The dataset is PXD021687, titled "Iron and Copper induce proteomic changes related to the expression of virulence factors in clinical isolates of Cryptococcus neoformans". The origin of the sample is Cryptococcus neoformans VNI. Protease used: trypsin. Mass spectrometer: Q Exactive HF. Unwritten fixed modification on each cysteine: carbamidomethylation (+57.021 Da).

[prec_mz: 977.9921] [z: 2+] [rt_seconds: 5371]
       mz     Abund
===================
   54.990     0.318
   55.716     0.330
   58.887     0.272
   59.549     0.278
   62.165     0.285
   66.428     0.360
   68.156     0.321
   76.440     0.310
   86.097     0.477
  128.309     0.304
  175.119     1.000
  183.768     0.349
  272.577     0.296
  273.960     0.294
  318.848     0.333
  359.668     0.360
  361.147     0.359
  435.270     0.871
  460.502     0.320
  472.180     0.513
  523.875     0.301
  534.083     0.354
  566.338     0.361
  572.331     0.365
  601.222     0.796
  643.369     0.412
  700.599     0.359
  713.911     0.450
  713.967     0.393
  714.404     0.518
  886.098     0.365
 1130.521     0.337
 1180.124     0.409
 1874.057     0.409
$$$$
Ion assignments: 175.119 = y1, 435.270 = y3, 572.331 = y4, 643.369 = y5, 714.404 = y6, 472.180 = b4, 601.222 = b5, 86.097 = immonium L/I
Ranking: {"NDNQEASIAGAVAAAHFIR": "very likely, 90%"}
Modified residues: none
Species: Cryptococcus neoformans
Precursor neutral mass: 1953.970 Da